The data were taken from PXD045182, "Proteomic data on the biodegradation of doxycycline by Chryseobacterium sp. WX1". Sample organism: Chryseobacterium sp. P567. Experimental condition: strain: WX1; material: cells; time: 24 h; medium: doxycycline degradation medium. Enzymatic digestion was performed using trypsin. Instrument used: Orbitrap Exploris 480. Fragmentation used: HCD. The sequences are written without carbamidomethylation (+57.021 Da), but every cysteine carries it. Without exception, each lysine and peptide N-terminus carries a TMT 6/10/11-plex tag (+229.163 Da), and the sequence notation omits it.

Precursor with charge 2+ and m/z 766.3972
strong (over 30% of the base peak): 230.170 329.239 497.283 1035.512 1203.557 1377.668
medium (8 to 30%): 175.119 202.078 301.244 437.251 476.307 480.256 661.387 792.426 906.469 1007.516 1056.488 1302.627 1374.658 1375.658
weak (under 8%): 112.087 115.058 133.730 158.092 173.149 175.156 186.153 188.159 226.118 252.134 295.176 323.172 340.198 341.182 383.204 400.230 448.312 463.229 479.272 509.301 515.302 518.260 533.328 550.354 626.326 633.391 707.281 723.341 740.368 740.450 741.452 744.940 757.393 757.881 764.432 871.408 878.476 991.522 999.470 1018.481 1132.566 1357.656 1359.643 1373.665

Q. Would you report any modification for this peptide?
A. None to report.

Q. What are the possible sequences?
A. VFGQMNEPPGAR (prob. 99%)

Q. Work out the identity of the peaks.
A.
R-NH3 immonium: 112.087
y(1)-NH3: 158.092
y(1): 175.119
internal PGA: 226.118
cleaved tag: 230.170
internal PPG: 252.134
a(1): 301.244
internal PPGA: 323.172
b(1): 329.239
y(4)-NH3: 383.204
y(4): 400.230
a(2): 448.312
b(2): 476.307
y(5)-NH3: 480.256
y(5): 497.283
b(3): 533.328
y(6): 626.326
a(4): 633.391
b(4): 661.387
y(7)-NH3: 723.341
y(7): 740.368
precursor-H2O(2+): 757.393
precursor-NH3(2+): 757.881
a(5): 764.432
b(5): 792.426
y(8): 871.408
a(6): 878.476
b(6): 906.469
y(9): 999.470
a(7): 1007.516
b(7)-NH3: 1018.481
b(7): 1035.512
y(10): 1056.488
b(8): 1132.566
y(11): 1203.557

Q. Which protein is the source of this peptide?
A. ATP synthase subunit beta (atpD, A0A1Z3W0T5, Chryseobacterium indologenes), residues 238 to 249; number of other genes with the same peptide: 1.

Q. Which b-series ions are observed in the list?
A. b1, b2, b3, b4, b5, b6, b7 and b8.

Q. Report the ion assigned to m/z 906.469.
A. It is b(6) at m/z 906.469: the first 6 residues (VFGQMN), charge 1+.